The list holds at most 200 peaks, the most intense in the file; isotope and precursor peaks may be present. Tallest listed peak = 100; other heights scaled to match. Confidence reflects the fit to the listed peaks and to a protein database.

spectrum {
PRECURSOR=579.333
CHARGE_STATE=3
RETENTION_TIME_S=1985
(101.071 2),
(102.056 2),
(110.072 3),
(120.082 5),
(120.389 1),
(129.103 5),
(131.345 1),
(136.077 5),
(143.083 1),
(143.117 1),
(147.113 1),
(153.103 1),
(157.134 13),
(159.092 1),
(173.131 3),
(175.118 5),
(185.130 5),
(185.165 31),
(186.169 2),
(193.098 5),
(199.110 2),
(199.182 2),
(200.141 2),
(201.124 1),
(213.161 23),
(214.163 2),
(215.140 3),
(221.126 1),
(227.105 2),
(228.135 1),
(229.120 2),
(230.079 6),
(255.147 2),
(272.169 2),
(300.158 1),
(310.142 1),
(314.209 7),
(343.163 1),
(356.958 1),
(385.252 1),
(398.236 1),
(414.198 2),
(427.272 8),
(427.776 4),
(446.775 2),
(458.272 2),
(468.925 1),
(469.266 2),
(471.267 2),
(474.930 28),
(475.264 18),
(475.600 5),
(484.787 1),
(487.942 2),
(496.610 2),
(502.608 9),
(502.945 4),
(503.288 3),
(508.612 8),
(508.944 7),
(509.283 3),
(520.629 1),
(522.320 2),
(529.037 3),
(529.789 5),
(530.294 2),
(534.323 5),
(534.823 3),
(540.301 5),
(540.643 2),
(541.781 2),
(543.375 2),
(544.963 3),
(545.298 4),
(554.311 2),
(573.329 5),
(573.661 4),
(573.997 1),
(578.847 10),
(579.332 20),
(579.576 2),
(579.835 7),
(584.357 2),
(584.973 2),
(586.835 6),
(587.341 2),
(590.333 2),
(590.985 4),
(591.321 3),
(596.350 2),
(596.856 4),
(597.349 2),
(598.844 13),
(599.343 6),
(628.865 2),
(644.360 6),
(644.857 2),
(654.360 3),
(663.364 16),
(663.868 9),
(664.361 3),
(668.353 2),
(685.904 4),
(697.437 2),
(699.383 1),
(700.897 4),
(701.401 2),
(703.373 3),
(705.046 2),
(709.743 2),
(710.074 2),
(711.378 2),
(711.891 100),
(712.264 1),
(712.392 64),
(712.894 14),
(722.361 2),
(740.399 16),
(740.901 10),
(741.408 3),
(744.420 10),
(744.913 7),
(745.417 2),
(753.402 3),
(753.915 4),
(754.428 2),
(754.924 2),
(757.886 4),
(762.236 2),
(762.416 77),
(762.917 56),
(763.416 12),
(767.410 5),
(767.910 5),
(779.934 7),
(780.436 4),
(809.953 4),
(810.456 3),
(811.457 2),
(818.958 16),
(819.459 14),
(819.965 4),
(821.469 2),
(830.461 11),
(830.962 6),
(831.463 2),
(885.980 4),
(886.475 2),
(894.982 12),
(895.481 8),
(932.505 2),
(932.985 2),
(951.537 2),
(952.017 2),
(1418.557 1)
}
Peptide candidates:
1. VLTPEEVDRLLAQPR (almost certain)
PTMs: none | Formula: C76H130N22O24 | Calculated mass: 1734.9628 Da | Bond coverage: 13 of 14 | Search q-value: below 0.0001 | From protein: Tyrosine recombinase XerD (xerD, A0A1M6I806) | Protein positions: 109-123 | Precursor neutral mass: 1734.977 Da | Residues the ladder does not order: A12-Q13
Fragment matches:
175.118 y1
272.169 y2
471.267 y4
584.357 y5
697.437 y6
427.272 y7^2
484.787 y8^2
534.323 y9^2
598.844 y10^2
663.364 y11^2
711.891 y12^2
474.930 y12^3
762.416 y13^2
508.612 y13^3
818.958 y14^2
213.161 b2
314.209 b3
540.301 b5
255.147 y2-NH3
951.537 y8-NH3
590.333 y10-NH3^2
654.360 y11-H2O^2
703.373 y12-NH3^2
753.402 y13-H2O^2
809.953 y14-H2O^2
185.165 a2
573.329 precursor-H2O^3
579.332 precursor^3
157.134 internal LA-CO
185.130 internal LA
199.110 internal TP
201.124 internal EV-CO
215.140 internal LT
227.105 internal PE
229.120 internal EV
101.071 Q immonium
102.056 E immonium
186.169 a2 M+1
214.163 b2 M+1
427.776 y7^2 M+1
475.264 y12^3 M+1
475.600 y12^3 M+2
508.944 y13^3 M+1
509.283 y13^3 M+2
534.823 y9^2 M+1
573.661 precursor-H2O^3 M+1
573.997 precursor-H2O^3 M+2
599.343 y10^2 M+1
663.868 y11^2 M+1
712.392 y12^2 M+1
712.894 y12^2 M+2
762.917 y13^2 M+1
763.416 y13^2 M+2
810.456 y14-H2O^2 M+1
819.459 y14^2 M+1
819.965 y14^2 M+2

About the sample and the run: Organism of origin: Desulfofundulus sp. TPOSR. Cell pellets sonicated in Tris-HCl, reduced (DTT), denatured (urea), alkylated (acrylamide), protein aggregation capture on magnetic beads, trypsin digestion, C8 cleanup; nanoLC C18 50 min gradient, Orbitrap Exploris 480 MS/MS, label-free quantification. Sample conditions: strain: TPOSR (DSM 110707); genome: GCF_011393055.1; material: cells; treatment: lactate (20 mM) as electron donor; time: mid-exponential phase. Proteins were cut into peptides with trypsin. Instrument: Orbitrap Exploris 480 (fragmentation by HCD).